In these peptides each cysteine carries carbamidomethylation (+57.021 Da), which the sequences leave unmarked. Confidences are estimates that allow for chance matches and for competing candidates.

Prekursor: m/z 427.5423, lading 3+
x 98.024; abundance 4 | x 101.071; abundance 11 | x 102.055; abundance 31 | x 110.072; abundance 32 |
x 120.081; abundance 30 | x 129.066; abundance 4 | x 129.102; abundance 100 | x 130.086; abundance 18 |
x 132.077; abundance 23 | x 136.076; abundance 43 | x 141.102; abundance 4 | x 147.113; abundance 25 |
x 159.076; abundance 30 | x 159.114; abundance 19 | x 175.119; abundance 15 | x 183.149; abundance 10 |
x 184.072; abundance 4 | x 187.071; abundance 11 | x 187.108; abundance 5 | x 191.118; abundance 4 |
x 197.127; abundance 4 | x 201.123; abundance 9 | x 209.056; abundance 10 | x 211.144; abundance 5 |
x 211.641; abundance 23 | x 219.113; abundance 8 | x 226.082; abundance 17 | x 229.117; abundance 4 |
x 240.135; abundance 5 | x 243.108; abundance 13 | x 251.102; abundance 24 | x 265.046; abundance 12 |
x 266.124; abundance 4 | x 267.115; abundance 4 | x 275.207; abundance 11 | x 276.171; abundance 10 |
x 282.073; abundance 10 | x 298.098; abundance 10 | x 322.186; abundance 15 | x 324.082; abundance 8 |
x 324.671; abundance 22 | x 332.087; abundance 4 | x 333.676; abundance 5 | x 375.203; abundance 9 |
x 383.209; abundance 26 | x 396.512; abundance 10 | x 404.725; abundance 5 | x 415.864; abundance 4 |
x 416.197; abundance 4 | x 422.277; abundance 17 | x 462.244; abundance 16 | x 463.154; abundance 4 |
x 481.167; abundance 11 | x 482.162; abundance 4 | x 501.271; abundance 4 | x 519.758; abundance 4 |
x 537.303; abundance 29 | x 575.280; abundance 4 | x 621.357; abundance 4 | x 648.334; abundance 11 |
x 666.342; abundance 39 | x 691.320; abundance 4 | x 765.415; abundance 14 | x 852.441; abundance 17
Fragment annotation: 147.113 y1 +K, 275.207 y2 +K, 422.277 y3 +F, 211.641 y3^2+, 537.303 y4 +D, 666.342 y5 +E, 333.676 y5^2+, 765.415 y6 +V, 383.209 y6^2+, 852.441 y7 +S, 462.244 y8^2+ +A, 519.758 y9^2+ +D, 243.108 b2 +NQ, 129.102 y1-H2O, 130.086 y1-NH3, 648.334 y5-H2O, 324.671 y5-H2O^2+, 226.082 b2-NH3, 101.071 immonium Q, 102.055 immonium E, 120.081 immonium F
Candidates, best first: {"NQDASVEDFKK": "99%"}
Error: +0.5 ppm
Matched intensity: 53%
Bonds covered: 9 of 10
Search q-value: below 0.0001
From protein: Endoplasmic reticulum chaperone BIP (NEMVEDRAFT_v1g216823, A7SSL5)
Protein positions: 612-622
Organism: Nematostella vectensis

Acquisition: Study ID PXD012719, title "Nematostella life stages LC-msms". Sampled organism(s): Nematostella vectensis. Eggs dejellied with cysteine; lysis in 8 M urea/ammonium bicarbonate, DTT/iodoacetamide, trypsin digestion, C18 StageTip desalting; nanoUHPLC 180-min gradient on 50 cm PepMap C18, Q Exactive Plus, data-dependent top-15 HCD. Proteins were cut into peptides with trypsin. For these spectra the fragmentation method was HCD.